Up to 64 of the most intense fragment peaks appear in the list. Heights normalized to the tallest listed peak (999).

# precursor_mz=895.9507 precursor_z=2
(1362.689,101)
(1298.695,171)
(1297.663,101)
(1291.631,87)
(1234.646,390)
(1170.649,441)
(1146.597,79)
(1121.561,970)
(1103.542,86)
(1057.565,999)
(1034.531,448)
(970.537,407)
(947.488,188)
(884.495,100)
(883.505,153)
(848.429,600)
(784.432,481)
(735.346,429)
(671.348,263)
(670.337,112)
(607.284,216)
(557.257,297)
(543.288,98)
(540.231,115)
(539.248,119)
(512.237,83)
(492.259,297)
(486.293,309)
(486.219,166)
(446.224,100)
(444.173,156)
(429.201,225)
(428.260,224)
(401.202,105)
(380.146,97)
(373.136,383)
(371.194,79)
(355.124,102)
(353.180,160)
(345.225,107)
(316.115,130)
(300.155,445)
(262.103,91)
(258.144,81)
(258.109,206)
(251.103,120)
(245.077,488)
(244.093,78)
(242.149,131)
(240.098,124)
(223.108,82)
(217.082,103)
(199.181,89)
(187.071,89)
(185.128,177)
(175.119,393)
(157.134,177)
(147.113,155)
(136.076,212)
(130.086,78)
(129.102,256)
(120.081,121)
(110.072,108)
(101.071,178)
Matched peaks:
y10-CH4SO 1057.57
y10 1121.56
y7 848.43
int. DE 245.08
y7-CH4SO 784.43
y9 1034.53
b3 300.16
y11-CH4SO 1170.65
y6 735.35
y9-CH4SO 970.54
y1 175.12
y11 1234.65
int. DEQ 373.14
y4 492.26
b5 557.26
y6-CH4SO 671.35
b4 429.20
y4-CH4SO 428.26
y5 607.28
int. EQ 258.11
y8 947.49
imm. Q 101.07
b2 185.13
a2 157.13
int. DEQL 486.22
int. EQL-H2O 353.18
int. ADEQ 444.17
y8-CH4SO 883.51
int. QL 242.15
int. ADE 316.12
int. EQ-H2O 240.10
b5-H2O 539.25
b5-NH3 540.23
b6 670.34
y3 345.23
a4 401.20
int. DE-CO 217.08
int. DEQ-H2O 355.12
y5-CH4SO 543.29
int. AD 187.07
y10-H2O 1103.54
int. EQL 371.19
int. QD 244.09
Top candidate: LADEQLSSVIQDM[+15.9949]AVR
Estimated probability: 99%
Modified residues: oxidation on M13
Order not fixed by the main ion series: L1-A2, A14-V15

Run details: The biological material was derived from Homo sapiens. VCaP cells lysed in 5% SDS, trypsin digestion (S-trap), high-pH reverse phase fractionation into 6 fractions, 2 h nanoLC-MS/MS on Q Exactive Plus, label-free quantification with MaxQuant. Sample details: strain: VCaP; material: prostate cancer cell line. The peptides result from digestion with trypsin. Acquired on Q Exactive Plus with HCD.